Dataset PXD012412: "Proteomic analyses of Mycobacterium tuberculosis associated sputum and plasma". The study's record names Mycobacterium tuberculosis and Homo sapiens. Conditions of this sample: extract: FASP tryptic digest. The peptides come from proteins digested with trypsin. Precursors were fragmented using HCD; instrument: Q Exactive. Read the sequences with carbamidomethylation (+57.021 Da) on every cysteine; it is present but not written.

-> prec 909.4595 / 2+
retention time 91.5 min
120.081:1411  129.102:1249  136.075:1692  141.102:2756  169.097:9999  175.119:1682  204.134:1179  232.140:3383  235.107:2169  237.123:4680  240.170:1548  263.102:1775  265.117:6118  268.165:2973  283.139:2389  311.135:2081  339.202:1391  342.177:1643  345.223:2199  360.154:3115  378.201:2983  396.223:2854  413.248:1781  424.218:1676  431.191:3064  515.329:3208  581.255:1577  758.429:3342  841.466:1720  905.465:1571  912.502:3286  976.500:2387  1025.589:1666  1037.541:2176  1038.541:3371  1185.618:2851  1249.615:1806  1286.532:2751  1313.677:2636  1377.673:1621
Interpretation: LGNGVQCLAM[Oxidation]GWGLLGR
Match probability: 99%
Elemental formula: C78H128N24O22S2
Calculated mass: 1816.9076 Da
Mass error: -1.8 ppm
Share of listed intensity explained: 35%
Protein: Neutrophil elastase (ELANE, P08246)
Protein positions: 145-161
Species: Homo sapiens
Order taken from the database: L1-G4, C7-L8, G11-W12, G13-L14
What each peak is: {"y1+": 175.119, "y2+": 232.140, "b4+": 342.177, "y3+": 345.223, "b5-NH3+": 424.218, "y5+": 515.329, "y7+": 758.429, "y8-CH4SO+": 841.466, "y8+": 905.465, "y9-CH4SO+": 912.502, "y9+": 976.500, "y10-CH4SO+": 1025.589, "y11-CH4SO+": 1185.618, "y11+": 1249.615, "y12-CH4SO+": 1313.677, "y12+": 1377.673}